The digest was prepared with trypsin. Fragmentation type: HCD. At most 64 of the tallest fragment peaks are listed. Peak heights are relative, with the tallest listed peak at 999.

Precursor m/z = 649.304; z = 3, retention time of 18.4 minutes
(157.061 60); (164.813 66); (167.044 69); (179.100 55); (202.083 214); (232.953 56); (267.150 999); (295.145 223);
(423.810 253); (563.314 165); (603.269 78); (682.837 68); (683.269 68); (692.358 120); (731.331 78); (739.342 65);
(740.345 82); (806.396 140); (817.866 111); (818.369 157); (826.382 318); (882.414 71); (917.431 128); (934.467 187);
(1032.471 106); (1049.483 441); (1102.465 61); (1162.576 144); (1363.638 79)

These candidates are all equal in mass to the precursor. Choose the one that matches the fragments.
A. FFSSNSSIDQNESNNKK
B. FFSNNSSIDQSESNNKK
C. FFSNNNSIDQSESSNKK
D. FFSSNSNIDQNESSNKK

Option D: FFSSNSNIDQNESSNKK. Matched b and y ions stand at 4 for A, 6 for B, 4 for C and 10 for D.

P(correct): 99%
Annotated peaks: int. SN at 202.08, a2 at 267.15, b2 at 295.15, y5 at 563.31, y6 at 692.36, y13++ at 739.34, y7 at 806.40, y15-NH3++ at 817.87, y15-NH3++ isotope at 818.37, y15++ at 826.38, y8-NH3 at 917.43, y8 at 934.47, y9-NH3 at 1032.47, y9 at 1049.48, y10 at 1162.58, y12 at 1363.64